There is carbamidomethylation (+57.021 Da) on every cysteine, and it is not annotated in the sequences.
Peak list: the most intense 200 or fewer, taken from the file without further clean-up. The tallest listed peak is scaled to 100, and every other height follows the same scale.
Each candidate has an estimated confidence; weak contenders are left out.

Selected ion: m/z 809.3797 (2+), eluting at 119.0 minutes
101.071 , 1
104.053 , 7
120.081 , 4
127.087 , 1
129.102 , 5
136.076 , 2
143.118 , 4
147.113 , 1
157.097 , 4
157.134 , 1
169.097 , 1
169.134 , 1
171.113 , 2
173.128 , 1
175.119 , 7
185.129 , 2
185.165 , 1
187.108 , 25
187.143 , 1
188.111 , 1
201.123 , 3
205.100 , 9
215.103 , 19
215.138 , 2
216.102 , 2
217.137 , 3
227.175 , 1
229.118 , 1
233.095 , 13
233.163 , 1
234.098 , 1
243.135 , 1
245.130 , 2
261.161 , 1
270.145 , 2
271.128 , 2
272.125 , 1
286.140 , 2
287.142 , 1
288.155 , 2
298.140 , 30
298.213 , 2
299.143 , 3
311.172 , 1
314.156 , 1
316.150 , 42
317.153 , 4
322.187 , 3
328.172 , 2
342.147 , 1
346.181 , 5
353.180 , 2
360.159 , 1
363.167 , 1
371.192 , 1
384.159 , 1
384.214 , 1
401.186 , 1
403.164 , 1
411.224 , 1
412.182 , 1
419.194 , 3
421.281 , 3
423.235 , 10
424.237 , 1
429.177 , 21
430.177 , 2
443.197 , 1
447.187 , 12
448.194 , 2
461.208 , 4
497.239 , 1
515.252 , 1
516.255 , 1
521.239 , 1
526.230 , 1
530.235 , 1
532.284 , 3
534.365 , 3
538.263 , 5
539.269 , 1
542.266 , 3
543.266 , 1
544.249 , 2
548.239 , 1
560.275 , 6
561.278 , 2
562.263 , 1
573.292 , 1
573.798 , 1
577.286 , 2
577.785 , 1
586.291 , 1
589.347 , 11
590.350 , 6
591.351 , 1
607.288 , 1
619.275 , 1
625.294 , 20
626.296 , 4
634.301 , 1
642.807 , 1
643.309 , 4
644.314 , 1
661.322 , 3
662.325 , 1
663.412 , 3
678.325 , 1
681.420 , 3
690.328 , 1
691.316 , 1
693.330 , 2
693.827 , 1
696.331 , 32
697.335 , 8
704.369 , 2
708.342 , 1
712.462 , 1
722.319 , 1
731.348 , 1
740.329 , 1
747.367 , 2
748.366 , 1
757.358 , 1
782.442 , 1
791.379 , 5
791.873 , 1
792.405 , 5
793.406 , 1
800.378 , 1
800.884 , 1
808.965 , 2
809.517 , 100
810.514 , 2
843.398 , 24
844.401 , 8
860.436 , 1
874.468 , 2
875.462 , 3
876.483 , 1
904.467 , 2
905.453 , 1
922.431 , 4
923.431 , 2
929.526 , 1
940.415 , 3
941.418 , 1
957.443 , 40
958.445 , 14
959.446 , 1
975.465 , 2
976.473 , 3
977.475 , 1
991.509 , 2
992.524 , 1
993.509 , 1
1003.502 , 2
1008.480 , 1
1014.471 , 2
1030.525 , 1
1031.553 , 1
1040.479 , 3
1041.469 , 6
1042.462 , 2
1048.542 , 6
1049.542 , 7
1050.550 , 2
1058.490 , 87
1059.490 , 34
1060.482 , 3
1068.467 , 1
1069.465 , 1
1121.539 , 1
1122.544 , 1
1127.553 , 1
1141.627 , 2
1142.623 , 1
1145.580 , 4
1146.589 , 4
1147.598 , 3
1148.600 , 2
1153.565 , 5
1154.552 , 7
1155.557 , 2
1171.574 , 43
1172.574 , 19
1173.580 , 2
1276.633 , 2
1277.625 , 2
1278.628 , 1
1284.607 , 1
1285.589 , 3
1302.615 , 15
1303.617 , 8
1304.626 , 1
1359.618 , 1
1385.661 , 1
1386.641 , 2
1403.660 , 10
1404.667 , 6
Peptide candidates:
1. DVTMLTNFASDTFR - very high, 99%
Mods: none | Chemical formula: C70H108N18O24S | Error: -3.5 ppm | Matched intensity: 70% | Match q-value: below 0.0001
Peak annotations: 104.053 = imm M, 120.081 = imm F, 173.128 = internal VT-CO, 175.119 = y1, 187.108 = a2, 187.143 = internal LT-CO, 188.111 = a2 13C, 201.123 = internal VT, 205.100 = internal TM-CO, 215.103 = b2, 215.138 = internal LT, 217.137 = internal ML-CO, 233.095 = internal TM, 234.098 = internal TM 13C, 245.130 = internal ML, 288.155 = a3, 298.140 = b3-H2O, 299.143 = b3-H2O 13C, 316.150 = b3, 317.153 = b3 13C, 322.187 = y2, 346.181 = internal TML, 363.167 = internal TNF, 419.194 = a4, 423.235 = y3, 424.237 = y3 13C, 429.177 = b4-H2O, 430.177 = b4-H2O 13C, 447.187 = b4, 448.194 = b4 13C, 521.239 = y4-NH3, 538.263 = y4, 539.269 = y4 13C, 542.266 = b5-H2O, 543.266 = b5-H2O 13C, 560.275 = b5, 561.278 = b5 13C, 577.286 = y10-H2O++, 577.785 = y10-H2O++ 13C, 586.291 = y10++, 607.288 = y5-H2O, 625.294 = y5, 626.296 = y5 13C, 642.807 = y11-H2O++, 643.309 = b6-H2O, 644.314 = b6-H2O 13C, 661.322 = b6, 662.325 = b6 13C, 678.325 = y6-H2O, 693.330 = y12-H2O++, 693.827 = y12-H2O++ 13C, 696.331 = y6, 697.335 = y6 13C, 757.358 = b7-H2O, 800.378 = p-H2O++, 800.884 = p-H2O++ 13C, 843.398 = y7, 844.401 = y7 13C, 922.431 = b8, 923.431 = b8 13C, 940.415 = y8-NH3, 941.418 = y8-NH3 13C, 957.443 = y8, 958.445 = y8 13C, 959.446 = y8 13C2, 975.465 = b9-H2O, 1040.479 = y9-H2O, 1041.469 = y9-NH3, 1058.490 = y9, 1059.490 = y9 13C, 1153.565 = y10-H2O, 1154.552 = y10-NH3, 1155.557 = y10-NH3 13C, 1171.574 = y10, 1172.574 = y10 13C, 1173.580 = y10 13C2, 1284.607 = y11-H2O, 1285.589 = y11-NH3, 1302.615 = y11, 1303.617 = y11 13C, 1304.626 = y11 13C2, 1385.661 = y12-H2O, 1386.641 = y12-NH3, 1403.660 = y12, 1404.667 = y12 13C
Likely also present: GIDIKPSAFTDMVGSISDPAFVR (3+), giving 171.113 = b2, 286.140 = b3, 589.347 = y5, 704.369 = y6, 782.442 = b8, 1048.542 = y10, 1145.580 = b11

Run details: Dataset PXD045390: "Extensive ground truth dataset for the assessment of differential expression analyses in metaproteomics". The digest was prepared with trypsin. These are HCD spectra acquired on Orbitrap Exploris 480.